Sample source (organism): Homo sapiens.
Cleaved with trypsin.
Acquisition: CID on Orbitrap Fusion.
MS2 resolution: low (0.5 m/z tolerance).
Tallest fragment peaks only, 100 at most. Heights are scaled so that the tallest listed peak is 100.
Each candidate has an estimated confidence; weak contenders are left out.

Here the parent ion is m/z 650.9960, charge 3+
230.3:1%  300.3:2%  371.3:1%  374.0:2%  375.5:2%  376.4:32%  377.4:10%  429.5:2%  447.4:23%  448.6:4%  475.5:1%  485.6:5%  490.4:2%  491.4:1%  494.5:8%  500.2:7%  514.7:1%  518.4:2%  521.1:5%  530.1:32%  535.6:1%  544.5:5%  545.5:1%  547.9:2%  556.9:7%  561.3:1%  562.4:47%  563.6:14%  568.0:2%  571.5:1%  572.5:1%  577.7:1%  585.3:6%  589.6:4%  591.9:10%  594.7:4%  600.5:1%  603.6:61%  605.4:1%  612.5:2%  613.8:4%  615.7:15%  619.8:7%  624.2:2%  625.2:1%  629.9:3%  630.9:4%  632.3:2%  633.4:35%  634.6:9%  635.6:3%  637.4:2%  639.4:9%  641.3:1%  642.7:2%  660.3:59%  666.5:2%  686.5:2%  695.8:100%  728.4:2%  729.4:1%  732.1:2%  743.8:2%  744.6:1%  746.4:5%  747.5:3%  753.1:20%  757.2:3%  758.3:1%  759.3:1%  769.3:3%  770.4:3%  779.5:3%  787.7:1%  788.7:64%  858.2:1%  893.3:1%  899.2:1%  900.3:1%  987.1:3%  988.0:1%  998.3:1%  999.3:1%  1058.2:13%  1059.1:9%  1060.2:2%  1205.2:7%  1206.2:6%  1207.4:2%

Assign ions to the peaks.
b_10^2 695.8; b_12^2 788.7; b_8^2 603.6; b_9^2 660.3; y_3 562.4; y_4 633.4; y_1 376.4; b_7^2 530.1; y_2 or y_6^2 447.4; b_11^2 753.1; y_3 iso1 563.6; y_4 iso1 634.6; b_6^2 494.5; y_5 746.4; y_3-H2O 544.5; y_5 iso1 747.5; b_4 757.2; y_3-H2O iso1 545.5; b_4 iso1 758.3

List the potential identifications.
1. [TMT6plex]-M[Oxidation]YGC[Carbamidomethyl]TEAFLADAK[TMT6plex] [0.99]

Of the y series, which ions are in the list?
y1, y3, y4 and y5.